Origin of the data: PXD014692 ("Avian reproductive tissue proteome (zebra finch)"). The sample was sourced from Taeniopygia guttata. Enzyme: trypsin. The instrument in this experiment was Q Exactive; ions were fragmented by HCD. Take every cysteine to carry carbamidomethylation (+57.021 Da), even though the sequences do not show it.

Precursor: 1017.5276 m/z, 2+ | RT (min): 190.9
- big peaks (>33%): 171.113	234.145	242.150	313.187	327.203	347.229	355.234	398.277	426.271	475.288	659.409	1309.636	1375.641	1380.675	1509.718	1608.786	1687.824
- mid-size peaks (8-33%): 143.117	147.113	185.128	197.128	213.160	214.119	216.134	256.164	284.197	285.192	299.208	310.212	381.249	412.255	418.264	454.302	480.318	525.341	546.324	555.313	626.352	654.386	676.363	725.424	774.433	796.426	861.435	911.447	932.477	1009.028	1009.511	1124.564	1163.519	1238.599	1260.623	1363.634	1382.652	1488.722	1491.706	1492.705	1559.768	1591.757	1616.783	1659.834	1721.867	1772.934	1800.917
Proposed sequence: no peptide assigned